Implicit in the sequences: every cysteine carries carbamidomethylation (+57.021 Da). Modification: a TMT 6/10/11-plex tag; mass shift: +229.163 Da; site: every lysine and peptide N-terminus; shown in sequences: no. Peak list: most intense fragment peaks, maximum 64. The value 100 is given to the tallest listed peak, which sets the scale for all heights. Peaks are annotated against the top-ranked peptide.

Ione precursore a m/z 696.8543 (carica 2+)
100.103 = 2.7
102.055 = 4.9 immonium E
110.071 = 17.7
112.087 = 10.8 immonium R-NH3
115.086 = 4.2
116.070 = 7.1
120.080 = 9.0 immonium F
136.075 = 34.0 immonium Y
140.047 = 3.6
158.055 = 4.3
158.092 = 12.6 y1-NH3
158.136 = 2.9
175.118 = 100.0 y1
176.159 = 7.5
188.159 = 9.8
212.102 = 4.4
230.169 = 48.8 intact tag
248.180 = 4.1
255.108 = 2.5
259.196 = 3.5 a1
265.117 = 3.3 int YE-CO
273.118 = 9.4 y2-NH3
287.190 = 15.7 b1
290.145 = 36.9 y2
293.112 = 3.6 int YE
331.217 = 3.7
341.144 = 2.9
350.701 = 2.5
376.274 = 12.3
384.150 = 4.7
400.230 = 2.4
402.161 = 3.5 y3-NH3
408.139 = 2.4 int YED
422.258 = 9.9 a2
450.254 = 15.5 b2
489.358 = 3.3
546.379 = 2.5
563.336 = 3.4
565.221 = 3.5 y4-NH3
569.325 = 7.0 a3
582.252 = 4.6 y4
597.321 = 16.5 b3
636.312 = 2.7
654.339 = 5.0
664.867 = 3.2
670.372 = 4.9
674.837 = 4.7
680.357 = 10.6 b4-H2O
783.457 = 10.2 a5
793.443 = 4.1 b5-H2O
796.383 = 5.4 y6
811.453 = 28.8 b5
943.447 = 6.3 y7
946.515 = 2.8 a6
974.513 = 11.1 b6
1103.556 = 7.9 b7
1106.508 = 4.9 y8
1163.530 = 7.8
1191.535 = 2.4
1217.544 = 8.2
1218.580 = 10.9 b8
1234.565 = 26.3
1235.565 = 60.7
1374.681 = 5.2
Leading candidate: GYFTIYEDR
P(correct): 99%
Modified residues: only the fixed ones
Calculated mass: 1391.6924 Da
Precursor error: +1.2 ppm
Matched intensity: 66%
Taxon: Nematostella vectensis
Measured neutral mass: 1391.694 Da
Order taken from the database: T4-I5

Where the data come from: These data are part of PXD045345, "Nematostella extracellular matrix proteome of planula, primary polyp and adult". The biological source of the sample is Nematostella vectensis. Conditions of this sample: material: decellularized mesoglea (extracellular matrix). The enzyme used for digestion was trypsin. Analysis was carried out on Q Exactive.